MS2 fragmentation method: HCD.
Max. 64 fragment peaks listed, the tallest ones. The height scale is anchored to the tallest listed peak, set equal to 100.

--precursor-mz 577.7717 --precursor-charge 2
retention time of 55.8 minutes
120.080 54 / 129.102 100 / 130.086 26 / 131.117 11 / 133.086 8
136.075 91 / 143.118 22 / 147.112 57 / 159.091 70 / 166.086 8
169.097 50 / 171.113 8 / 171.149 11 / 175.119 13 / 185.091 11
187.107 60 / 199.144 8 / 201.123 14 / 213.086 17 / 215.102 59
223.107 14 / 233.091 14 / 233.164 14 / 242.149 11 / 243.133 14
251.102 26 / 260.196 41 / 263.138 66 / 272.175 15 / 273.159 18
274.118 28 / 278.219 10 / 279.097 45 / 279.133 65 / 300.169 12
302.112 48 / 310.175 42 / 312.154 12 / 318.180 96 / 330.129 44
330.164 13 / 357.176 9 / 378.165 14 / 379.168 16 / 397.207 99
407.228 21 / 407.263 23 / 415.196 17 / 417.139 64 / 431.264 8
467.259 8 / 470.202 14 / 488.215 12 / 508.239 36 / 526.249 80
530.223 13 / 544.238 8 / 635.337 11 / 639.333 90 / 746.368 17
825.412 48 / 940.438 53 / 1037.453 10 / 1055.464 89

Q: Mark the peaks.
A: y1 = 147.11, y2 = 310.18, y3 = 397.21, y4 = 526.25, y5 = 639.33, y6 = 825.41, y7 = 940.44, y8 = 1055.46, b2 = 215.10, b3 = 330.13, y1-H2O = 129.10, y1-NH3 = 130.09, y4-H2O = 508.24, y8-H2O = 1037.45, a2 = 187.11, internal SY-CO = 223.11, internal SY-H2O = 233.09, internal IE = 243.13, internal SY = 251.10, internal WI-CO = 272.18, internal DW-CO = 274.12, internal WI = 300.17, internal DW = 302.11, internal IES-H2O = 312.15, internal IES = 330.16, internal DWI = 415.20, internal DDW = 417.14, internal DDWI = 530.22, internal DWIE = 544.24, imm. Y = 136.08, imm. W = 159.09

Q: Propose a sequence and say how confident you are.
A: VDDWIESYK
Assignment confidence: very strong, 99%

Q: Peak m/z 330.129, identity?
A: The ion observed at m/z 330.129 is b3. It represents the first 3 residues (VDD), charge 1+.

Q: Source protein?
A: Cohesin subunit SA-1 (STAG1, Q8WVM7), residues 102 to 110; the same sequence is also encoded elsewhere (other genes: 1).